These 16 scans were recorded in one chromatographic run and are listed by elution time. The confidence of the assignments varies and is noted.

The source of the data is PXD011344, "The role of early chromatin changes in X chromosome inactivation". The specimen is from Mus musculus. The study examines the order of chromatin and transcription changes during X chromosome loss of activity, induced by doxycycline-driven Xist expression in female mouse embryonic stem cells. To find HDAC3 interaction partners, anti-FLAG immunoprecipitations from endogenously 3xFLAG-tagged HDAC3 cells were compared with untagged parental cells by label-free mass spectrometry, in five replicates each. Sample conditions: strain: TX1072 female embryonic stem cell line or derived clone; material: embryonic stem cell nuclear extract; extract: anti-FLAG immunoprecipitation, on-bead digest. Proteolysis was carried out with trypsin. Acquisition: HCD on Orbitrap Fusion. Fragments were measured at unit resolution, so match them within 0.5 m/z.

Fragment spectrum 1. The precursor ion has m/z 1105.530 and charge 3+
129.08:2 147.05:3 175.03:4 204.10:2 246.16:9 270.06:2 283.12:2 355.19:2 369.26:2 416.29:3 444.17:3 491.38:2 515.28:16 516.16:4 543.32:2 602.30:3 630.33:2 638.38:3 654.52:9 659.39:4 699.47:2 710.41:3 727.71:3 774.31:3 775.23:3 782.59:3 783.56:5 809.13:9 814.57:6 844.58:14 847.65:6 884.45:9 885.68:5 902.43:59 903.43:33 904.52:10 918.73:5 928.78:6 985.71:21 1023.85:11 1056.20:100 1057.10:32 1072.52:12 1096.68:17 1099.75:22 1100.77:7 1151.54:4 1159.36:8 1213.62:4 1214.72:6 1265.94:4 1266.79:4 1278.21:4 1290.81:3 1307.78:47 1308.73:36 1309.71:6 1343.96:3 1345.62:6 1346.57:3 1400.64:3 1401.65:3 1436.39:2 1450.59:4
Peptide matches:
1) ATAAEVLKHQEETAHAPGQPLHC(triox)STGSPGDVK, probability 0.85
2) something else, probability 0.15
Monoisotopic mass: 3313.5633 Da
Assignments: 129.08 y1-H2O | 147.05 y1 | 246.16 y2 | 444.17 b5 | 515.28 y5 | 516.16 y5 isotope | 543.32 b6 | 602.30 y6 | 638.38 b7-H2O | 654.52 b12++ | 659.39 y7 | 809.13 b15++ | 814.57 y16++ | 844.58 b16++ | 985.71 b19++ or b29+++ | 1023.85 b30+++ | 1099.75 precursor-H2O+++ | 1159.36 b22++ | 1278.21 b24++ | 1307.78 b12 | 1308.73 b12 isotope | 1345.62 y13 | 1346.57 y13 isotope | 1400.64 b27++ | 1436.39 y27++

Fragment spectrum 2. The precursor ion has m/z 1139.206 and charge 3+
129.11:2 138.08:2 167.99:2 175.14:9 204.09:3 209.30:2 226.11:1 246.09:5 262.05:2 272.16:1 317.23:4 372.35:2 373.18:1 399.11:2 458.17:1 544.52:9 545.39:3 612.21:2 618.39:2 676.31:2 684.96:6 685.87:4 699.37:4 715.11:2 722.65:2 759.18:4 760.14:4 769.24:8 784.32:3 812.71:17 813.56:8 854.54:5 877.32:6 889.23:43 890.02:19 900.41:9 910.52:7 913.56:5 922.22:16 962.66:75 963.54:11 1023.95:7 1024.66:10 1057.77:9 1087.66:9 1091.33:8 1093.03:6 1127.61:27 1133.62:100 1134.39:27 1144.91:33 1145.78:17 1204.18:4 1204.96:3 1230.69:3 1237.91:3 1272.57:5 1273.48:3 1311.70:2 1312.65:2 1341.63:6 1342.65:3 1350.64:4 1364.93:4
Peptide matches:
1) MNAVDSVHSADSRYEESPAPALPQTSGASQRR as its M+1 isotope, probability 0.35
2) something else, probability 0.65
Assignments: 175.14 y1 | 246.09 b2 | 317.23 b3 | 544.52 y10++ | 618.39 b6 | 684.96 y13++ | 699.37 b7-H2O | 769.24 y15++ | 812.71 y16++ | 854.54 b8 | 877.32 y17++ | 900.41 y25+++ | 913.56 a9 | 1023.95 b19++ | 1087.66 y10 | 1127.61 b11 | 1144.91 y21++ | 1204.18 b23-H2O++ | 1237.91 y23++

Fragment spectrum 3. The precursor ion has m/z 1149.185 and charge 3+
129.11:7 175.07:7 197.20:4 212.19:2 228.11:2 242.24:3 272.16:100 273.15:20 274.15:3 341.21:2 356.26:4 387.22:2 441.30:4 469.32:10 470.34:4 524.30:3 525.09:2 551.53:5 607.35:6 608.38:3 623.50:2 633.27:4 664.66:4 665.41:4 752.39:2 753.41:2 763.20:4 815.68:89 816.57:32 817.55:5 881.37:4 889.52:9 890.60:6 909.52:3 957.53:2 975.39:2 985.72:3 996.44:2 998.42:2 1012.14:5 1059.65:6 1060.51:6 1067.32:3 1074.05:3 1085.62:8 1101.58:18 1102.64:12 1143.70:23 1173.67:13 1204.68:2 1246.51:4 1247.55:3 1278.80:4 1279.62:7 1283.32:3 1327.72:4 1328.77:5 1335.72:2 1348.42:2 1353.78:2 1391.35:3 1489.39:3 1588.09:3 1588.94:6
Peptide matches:
1) KVQIPVSHPDPEPVSDN(deam)EDDSYDEEVHDPR, probability 0.35
2) KVQIPVSHPDPEPVSDNEDDSYDEEVHDPR as its M+1 isotope, probability 0.10
3) something else, probability 0.55
The 1 Da shift has two readings: isotope or deamidation.
Assignments for the leading candidate: 175.07 y1 | 228.11 b2 | 272.16 y2 | 356.26 b3 | 387.22 y3 | 469.32 b4 | 470.34 b4 isotope | 524.30 y4 | 881.37 y7 | 889.52 b8 | 890.60 b8 isotope | 996.44 y8 | 1085.62 b29-NH3+++ or b29-H2O+++ | 1101.58 b10 | 1102.64 b10 isotope | 1246.51 y10 | 1247.55 y10 isotope | 1327.72 b12 | 1391.35 y24++ | 1489.39 y26++

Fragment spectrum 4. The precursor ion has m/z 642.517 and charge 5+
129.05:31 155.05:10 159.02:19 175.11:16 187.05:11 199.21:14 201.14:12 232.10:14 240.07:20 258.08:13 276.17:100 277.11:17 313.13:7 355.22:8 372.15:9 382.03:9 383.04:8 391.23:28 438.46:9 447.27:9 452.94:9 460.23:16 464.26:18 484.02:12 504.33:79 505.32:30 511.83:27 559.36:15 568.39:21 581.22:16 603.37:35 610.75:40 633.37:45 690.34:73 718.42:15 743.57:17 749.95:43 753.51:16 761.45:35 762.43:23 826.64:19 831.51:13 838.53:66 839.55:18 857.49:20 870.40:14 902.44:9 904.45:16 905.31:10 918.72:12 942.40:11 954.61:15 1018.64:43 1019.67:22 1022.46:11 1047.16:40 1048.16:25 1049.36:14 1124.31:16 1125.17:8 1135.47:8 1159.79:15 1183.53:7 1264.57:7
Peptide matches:
1) HKDEAPSQELELQSSRAEGPGAEASVLDTR as its M+1 isotope, probability 0.98
Monoisotopic mass: 3206.5440 Da
Assignments: 175.11 y1 | 276.17 y2 | 391.23 y3 | 447.27 b8++ | 504.33 y4 | 505.32 y4 isotope | 511.83 b9++ | 568.39 b10++ or y17+++ | 581.22 b5 | 603.37 y5 | 690.34 y6 | 749.95 b21+++ | 753.51 b13++ | 761.45 y7 | 831.51 b15-H2O++ | 902.44 b26+++ | 918.72 b16++ | 1018.64 y10 or b18++ | 1022.46 b9 | 1047.16 b19++ | 1124.31 b21++ | 1135.47 b10 | 1159.79 b22++ | 1264.57 b11

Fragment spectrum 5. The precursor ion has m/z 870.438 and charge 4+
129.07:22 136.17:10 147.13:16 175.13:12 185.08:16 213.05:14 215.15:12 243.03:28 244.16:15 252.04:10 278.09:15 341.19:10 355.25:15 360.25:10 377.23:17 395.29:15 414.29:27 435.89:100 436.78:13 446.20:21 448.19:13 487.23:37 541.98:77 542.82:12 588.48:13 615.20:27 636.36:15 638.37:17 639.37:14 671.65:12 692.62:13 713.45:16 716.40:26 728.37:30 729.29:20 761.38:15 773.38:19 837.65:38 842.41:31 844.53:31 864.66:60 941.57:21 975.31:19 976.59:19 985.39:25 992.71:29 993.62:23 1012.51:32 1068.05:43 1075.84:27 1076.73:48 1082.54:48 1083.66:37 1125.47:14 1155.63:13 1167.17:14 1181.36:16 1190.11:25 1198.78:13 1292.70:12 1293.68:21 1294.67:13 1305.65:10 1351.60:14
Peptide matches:
1) NGPSPTTPQTPGPQKESPLSPPTVPDPGGATPGSAR as its M+1 isotope, probability 0.65
2) N(deam)GPSPTTPQTPGPQKESPLSPPTVPDPGGATPGSAR, probability 0.25
The 1 Da shift has two readings: isotope or deamidation.
Assignments for the leading candidate: 175.13 y1 | 252.04 b3-NH3 | 435.89 y10++ | 487.23 y5 | 541.98 y12++ | 588.48 y6 | 638.37 b7-NH3 | 716.40 y8 | 773.38 y9 | 985.39 y11 | 992.71 b20-H2O++ | 1082.54 y12 | 1083.66 y12 isotope | 1181.36 y13 | 1198.78 b24++

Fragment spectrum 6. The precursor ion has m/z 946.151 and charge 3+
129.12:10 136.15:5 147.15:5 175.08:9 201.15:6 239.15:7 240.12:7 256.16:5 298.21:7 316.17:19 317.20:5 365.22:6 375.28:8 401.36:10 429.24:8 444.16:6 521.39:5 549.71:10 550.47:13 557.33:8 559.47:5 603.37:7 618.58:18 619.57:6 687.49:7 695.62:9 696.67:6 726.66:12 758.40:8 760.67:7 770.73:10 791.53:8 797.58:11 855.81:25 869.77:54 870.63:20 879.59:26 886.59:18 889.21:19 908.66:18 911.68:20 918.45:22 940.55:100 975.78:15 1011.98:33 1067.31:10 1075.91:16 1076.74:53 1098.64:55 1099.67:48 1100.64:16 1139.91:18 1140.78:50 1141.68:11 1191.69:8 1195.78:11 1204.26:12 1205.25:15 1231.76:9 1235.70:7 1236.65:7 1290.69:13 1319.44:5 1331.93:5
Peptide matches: not identified

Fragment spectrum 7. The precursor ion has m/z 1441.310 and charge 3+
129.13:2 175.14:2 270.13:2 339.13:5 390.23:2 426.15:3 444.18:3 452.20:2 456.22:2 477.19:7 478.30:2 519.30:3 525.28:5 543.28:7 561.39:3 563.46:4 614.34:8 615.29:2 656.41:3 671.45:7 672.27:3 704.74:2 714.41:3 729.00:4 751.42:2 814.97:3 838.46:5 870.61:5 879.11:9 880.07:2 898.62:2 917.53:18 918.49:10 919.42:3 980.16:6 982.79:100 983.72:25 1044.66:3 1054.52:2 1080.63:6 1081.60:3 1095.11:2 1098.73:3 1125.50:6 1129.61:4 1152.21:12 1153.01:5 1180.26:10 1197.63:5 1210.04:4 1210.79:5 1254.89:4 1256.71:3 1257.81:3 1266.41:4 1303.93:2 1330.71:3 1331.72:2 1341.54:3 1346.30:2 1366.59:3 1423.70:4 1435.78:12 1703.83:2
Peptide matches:
1) SSISSVLKDPDSNPYSLLDN(deam)TESDQTADTDASESHHSTNR, probability 0.60
2) SSISSVLKDPDSNPYSLLDNTESDQ(deam)TADTDASESHHSTNR, probability 0.30
Same sequence; the site is what is uncertain.
Assignments for the leading candidate: 270.13 b3-H2O | 390.23 y3 | 444.18 b5-H2O | 477.19 y4 | 478.30 y4 isotope | 543.28 b6-H2O | 561.39 b6 | 563.46 y10++ | 614.34 y5 | 615.29 y5 isotope | 656.41 b7-H2O | 671.45 y12++ | 714.41 b14++ | 729.00 y13++ | 751.42 y6 | 814.97 y15++ | 838.46 y7 | 879.11 y16++ | 917.53 b9 | 918.49 b9 isotope | 1054.52 y9 | 1095.11 y20++ | 1125.50 y10 | 1129.61 b11 | 1152.21 y21++ | 1210.04 y22++ | 1330.71 b13 | 1331.72 b13 isotope | 1341.54 y12 | 1366.59 y25++ | 1435.78 precursor-H2O+++

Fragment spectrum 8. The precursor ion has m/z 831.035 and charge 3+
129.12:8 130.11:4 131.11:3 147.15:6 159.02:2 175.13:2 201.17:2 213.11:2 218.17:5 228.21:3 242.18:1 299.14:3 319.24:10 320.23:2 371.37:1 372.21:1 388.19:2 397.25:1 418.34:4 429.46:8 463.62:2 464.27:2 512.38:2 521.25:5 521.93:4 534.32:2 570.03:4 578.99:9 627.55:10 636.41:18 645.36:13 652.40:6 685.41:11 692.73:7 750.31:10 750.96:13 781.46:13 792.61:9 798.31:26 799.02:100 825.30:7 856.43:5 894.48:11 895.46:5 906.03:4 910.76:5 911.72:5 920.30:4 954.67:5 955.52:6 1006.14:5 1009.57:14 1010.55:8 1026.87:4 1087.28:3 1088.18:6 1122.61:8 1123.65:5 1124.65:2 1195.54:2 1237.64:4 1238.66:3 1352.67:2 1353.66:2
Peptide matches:
1) SSGREKPDS(ph)DDDLDIESFVTAK, probability 0.95
Monoisotopic mass: 2490.0799 Da
Assignments: 129.12 y1-H2O | 175.13 b2 | 218.17 y2 | 319.24 y3 | 388.19 b4 | 418.34 y4 | 429.46 b8++ | 463.62 b9-H3PO4++ | 521.25 b10-H3PO4++ | 578.99 b11-H3PO4++ | 636.41 b12-H3PO4++ | 645.36 b6 | 652.40 y6 | 685.41 b12++ | 750.31 b14-H3PO4++ | 781.46 y7 | 798.31 precursor-H3PO4+++ | 894.48 y8 | 895.46 y8 isotope | 1009.57 y9 | 1010.55 y9 isotope | 1087.28 b19++ | 1122.61 y10 | 1123.65 y10 isotope | 1237.64 y11 | 1238.66 y11 isotope | 1352.67 y12

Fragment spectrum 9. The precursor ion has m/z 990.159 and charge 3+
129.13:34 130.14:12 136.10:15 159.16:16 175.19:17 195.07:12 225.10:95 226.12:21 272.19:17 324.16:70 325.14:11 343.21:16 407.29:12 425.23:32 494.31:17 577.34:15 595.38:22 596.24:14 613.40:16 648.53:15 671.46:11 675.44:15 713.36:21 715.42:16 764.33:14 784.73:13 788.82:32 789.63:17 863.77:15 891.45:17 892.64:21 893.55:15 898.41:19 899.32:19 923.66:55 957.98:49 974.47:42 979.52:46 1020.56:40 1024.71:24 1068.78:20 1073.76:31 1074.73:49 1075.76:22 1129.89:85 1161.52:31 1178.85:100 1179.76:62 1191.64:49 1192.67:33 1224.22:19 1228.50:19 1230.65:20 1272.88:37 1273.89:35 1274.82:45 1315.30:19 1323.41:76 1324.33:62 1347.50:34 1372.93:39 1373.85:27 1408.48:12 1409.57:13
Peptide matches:
1) SHVTSTPIPRPPAPLETS(ph)PTFAVSENR, probability 0.95
Monoisotopic mass: 2967.4492 Da
Assignments: 175.19 y1 | 225.10 b2 | 272.19 y2-NH3 | 324.16 b3 | 407.29 b4-H2O | 425.23 b4 | 494.31 b5-H2O | 613.40 b6 | 671.46 b13++ | 675.44 y6 | 891.45 b17++ | 898.41 y16++ | 923.66 y8 | 957.98 precursor-H3PO4+++ | 1020.56 y9 | 1024.71 y19-H3PO4++ | 1073.76 y19++ | 1129.89 y20++ or y21-H3PO4++ | 1178.85 y21++ | 1272.88 y23++ | 1323.41 y24++ | 1372.93 y25++

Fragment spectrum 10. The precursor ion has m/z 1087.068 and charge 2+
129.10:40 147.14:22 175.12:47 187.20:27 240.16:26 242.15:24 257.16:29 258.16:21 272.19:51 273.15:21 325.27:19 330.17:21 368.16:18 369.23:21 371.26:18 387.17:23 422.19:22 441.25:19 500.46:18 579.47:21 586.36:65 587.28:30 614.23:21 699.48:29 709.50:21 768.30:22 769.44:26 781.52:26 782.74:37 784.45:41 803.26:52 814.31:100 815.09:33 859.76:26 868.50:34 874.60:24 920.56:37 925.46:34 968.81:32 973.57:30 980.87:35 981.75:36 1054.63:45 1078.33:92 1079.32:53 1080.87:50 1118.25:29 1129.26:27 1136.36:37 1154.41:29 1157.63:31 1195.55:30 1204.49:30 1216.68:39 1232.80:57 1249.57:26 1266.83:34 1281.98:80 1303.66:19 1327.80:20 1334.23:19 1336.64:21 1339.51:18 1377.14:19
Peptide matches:
1) GSQEGSPPLQHELIIPQWR as its M+1 isotope, probability 0.65
2) something else, probability 0.35
Assignments: 175.12 y1 | 273.15 b3 | 441.25 b5-H2O | 586.36 y4 | 587.28 y4 isotope | 699.48 y5 | 814.31 y13++ | 925.46 y7 | 1054.63 y8

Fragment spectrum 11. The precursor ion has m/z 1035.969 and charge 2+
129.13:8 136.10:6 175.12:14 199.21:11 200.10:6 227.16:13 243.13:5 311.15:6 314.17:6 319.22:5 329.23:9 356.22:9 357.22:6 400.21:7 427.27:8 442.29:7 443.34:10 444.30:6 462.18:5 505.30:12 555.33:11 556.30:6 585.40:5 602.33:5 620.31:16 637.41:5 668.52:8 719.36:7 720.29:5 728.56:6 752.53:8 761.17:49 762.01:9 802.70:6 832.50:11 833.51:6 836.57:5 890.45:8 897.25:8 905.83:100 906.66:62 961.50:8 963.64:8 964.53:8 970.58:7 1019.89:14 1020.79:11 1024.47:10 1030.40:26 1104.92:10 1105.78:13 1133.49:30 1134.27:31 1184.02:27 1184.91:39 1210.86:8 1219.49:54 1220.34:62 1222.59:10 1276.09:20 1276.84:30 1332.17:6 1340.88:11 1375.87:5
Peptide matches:
1) TGLQC(triox)PSNDFKLVDGESGR, probability 0.40
2) something else, probability 0.60
Assignments: 175.12 y1 | 319.22 y3 | 400.21 b4 | 505.30 y5 | 602.33 y6-H2O | 620.31 y6 | 719.36 y7 | 761.17 y14++ | 832.50 y8 | 833.51 y8 isotope | 836.57 y15++ | 1222.59 y11 or b11-NH3

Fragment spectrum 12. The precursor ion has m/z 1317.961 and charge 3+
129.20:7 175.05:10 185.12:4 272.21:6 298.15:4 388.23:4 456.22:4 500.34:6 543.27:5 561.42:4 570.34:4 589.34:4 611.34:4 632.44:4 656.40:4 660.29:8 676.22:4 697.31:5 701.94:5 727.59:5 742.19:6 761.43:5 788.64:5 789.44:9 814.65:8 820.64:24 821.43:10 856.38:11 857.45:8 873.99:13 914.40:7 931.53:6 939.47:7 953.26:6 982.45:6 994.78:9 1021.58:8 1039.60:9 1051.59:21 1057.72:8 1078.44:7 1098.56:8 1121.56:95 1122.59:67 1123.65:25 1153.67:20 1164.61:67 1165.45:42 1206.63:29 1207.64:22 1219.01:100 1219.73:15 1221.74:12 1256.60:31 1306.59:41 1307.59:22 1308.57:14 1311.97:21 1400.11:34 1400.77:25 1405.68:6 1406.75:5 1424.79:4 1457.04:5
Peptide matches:
1) LALPGHAESYNPPPEYLPTEEERSAWMQQEPVER as its M+1 isotope, probability 0.80
2) something else, probability 0.20
Assignments: 175.05 y1 | 185.12 b2 | 298.15 b3 | 500.34 y4 | 561.42 a6 | 589.34 b6 | 611.34 y5-H2O | 632.44 a7 | 660.29 b7 | 761.43 a8 | 789.44 b8 | 1021.58 b10-H2O | 1039.60 b10 | 1051.59 y17++ | 1121.56 y28+++ | 1153.67 b21++ or b11 | 1219.01 y31+++ | 1256.60 y32+++ or y10-NH3 | 1311.97 precursor-H2O+++ | 1400.11 y23++

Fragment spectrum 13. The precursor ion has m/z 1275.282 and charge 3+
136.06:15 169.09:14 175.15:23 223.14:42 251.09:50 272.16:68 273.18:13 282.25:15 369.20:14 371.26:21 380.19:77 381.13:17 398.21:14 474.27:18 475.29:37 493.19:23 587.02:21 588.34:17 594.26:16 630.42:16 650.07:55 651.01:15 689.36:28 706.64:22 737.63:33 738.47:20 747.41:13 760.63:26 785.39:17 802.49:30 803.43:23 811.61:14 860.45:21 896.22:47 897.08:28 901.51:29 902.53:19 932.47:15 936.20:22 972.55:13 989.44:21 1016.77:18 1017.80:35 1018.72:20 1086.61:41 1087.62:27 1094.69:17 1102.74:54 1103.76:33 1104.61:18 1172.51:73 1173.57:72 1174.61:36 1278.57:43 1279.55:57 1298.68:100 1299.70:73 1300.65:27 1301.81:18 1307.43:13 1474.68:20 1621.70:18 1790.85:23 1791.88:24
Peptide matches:
1) LLYEIQN(deam)RDEQAFPALSSSSVSQSPSQNSNACVPR, probability 0.20
2) LLYEIQNRDEQ(deam)AFPALSSSSVSQSPSQNSNACVPR, probability 0.15
3) LLYEIQNRDEQAFPALSSSSVSQSPSQNSNACVPR as its M+1 isotope, probability 0.15
4) LLYEIQ(deam)NRDEQAFPALSSSSVSQSPSQNSNACVPR, probability 0.10
5) something else, probability 0.40
Assignments for the leading candidate: 136.06 Y immonium | 175.15 y1 | 272.16 y2 | 371.26 y3 | 474.27 y4 | 587.02 y11++ | 630.42 y12++ | 760.63 b6 | 811.61 b13++ | 860.45 y8 | 1017.80 y20++ | 1172.51 y11 | 1474.68 y14 or b12 | 1621.70 b13

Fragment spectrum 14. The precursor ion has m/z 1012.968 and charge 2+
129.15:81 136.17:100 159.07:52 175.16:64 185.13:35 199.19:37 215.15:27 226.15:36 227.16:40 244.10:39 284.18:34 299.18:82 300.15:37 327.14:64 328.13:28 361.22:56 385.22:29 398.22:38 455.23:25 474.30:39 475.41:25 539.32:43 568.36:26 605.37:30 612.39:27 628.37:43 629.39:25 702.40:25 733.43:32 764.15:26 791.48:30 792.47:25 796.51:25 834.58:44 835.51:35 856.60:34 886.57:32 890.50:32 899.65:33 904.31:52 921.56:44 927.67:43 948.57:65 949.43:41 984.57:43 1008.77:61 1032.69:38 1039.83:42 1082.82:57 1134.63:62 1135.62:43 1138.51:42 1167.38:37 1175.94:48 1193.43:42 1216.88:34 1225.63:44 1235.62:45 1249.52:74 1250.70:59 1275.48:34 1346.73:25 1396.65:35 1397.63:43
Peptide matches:
1) YYATEFDWNTQMISVR as its M+1 isotope, probability 0.99
Monoisotopic mass: 2022.9146 Da
Assignments: 159.07 W immonium | 175.16 y1 | 299.18 a2 | 327.14 b2 | 361.22 y3 | 398.22 b3 | 474.30 y4 | 605.37 y5 | 628.37 b5 | 733.43 y6 | 834.58 y7 | 890.50 b7 | 948.57 y8 | 949.43 y8 isotope | 1134.63 y9 | 1135.62 y9 isotope | 1249.52 y10 | 1250.70 y10 isotope | 1396.65 y11

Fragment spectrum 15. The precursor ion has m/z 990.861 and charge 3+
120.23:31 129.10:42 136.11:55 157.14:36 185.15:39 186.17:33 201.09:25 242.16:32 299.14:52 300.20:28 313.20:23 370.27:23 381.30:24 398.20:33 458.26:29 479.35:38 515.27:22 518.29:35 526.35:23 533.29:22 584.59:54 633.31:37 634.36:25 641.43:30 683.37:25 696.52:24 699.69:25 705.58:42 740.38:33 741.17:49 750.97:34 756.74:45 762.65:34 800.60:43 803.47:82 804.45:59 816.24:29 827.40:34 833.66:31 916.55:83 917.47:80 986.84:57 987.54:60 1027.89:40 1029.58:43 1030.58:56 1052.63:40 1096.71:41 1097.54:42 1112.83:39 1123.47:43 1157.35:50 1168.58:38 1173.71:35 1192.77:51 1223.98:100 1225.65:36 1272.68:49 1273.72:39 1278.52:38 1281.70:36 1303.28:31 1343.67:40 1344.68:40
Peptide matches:
1) AINVQ(deam)EEKIAALQAFADQLIAVDHYAK, probability 0.50
2) AINVQEEKIAALQAFADQLIAVDHYAK as its M+1 isotope, probability 0.15
3) something else, probability 0.35
The 1 Da shift has two readings: isotope or deamidation.
Assignments for the leading candidate: 120.23 F immonium | 129.10 y1-H2O | 136.11 Y immonium | 157.14 a2 | 185.15 b2 | 201.09 y2-NH3 | 299.14 b3 | 370.27 a4 | 381.30 y3 | 398.20 b4 | 515.27 y9++ | 518.29 y4 | 633.31 y5 | 641.43 b12++ | 696.52 b13-H2O++ | 705.58 b13++ | 741.17 b14++ | 803.47 y7 | 916.55 y8 | 1029.58 y9 | 1097.54 b10 | 1168.58 b11 | 1272.68 y11 | 1273.72 y11 isotope | 1281.70 b12 | 1343.67 y12 | 1344.68 y12 isotope

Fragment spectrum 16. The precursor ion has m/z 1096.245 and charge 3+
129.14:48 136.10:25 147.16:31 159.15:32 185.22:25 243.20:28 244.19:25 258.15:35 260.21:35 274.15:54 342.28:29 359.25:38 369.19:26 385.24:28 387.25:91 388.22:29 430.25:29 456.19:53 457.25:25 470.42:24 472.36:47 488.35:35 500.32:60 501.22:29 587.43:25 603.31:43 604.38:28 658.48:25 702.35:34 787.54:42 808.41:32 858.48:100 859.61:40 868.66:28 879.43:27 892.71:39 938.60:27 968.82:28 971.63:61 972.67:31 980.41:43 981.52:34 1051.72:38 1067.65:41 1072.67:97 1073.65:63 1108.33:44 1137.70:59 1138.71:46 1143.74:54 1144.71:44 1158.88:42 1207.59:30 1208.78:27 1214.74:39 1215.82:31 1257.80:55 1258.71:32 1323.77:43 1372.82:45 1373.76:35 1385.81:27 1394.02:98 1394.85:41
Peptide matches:
1) SGELLPGDRLVSVNEFSLDNATLAEAVEVLK as its M+1 isotope, probability 0.75
2) SGELLPGDRLVSVNEFSLDN(deam)ATLAEAVEVLK, probability 0.10
3) something else, probability 0.15
The 1 Da shift has two readings: isotope or deamidation.
Assignments for the leading candidate: 129.14 y1-H2O | 147.16 y1 | 243.20 y2-NH3 | 260.21 y2 | 274.15 b3 | 342.28 y3-NH3 | 359.25 y3 | 369.19 b4-H2O | 385.24 b8++ or y7-H2O++ | 387.25 b4 | 388.22 b4 isotope | 470.42 y4-H2O | 488.35 y4 | 500.32 b5 | 587.43 y5 | 658.48 y6 | 787.54 y7 | 858.48 y8 | 859.61 y8 isotope | 971.63 y9 | 972.67 y9 isotope | 1072.67 y10 | 1073.65 y10 isotope | 1137.70 b11 | 1138.71 b11 isotope | 1143.74 y11 | 1144.71 y11 isotope | 1207.59 b12-NH3 | 1208.78 b12-NH3 isotope | 1214.74 b23++ | 1257.80 y12 | 1258.71 y12 isotope | 1323.77 b13 | 1372.82 y13 | 1373.76 y13 isotope | 1394.02 y26++